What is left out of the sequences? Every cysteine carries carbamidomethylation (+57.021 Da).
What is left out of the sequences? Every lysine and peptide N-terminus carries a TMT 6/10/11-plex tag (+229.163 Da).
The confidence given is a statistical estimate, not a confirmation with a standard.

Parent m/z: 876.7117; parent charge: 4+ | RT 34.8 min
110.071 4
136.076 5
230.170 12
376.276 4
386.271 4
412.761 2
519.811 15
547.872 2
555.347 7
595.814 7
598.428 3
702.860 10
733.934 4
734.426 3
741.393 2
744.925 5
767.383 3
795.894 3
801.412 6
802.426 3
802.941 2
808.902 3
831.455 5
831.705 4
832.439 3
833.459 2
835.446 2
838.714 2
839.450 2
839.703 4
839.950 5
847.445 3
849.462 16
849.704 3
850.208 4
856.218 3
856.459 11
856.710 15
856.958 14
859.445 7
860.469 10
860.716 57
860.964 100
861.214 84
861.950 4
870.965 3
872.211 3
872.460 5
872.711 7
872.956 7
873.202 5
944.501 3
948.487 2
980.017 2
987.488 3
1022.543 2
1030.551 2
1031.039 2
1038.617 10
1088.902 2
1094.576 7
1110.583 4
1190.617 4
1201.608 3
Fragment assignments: 376.28 is y1 +K; 547.87 is y5 2+; 733.93 is y8 2+ +NEE; 802.43 is y9 2+ +D(na); 870.97 is y10 2+ +H; 944.50 is y11 2+ +F; 980.02 is y12 2+ +A; 1030.55 is y13 2+ +T; 598.43 is b3 +LVR; 412.76 is b5 2+ +PE; 1038.62 is b7 +VD; 519.81 is b7 2+; 861.95 is y10-H2O 2+; 860.72 is prec-CH4SO 4+; 872.21 is prec-H2O 4+; 872.46 is prec-NH3 4+; 110.07 is immonium H; 230.17 is whole tag; 860.96 is prec-CH4SO 4+ 13C; 861.21 is prec-CH4SO 4+ 13C2; 872.71 is prec-NH3 4+ 13C; 872.96 is prec-NH3 4+ 13C2; 873.20 is prec-NH3 4+ 13C3
Peptide matches:
1) LVRPEVDVM(ox)CTAFHDNEETFLKK plus a sodium ion in place of a proton (+21.982 Da), site not determined	0.40

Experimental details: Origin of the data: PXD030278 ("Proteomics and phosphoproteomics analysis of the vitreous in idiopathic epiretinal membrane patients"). Species sampled: Homo sapiens. Conditions of this sample: material: vitreous humor. The peptides result from digestion with trypsin. The instrument was Orbitrap Exploris 480, and the fragmentation method was HCD.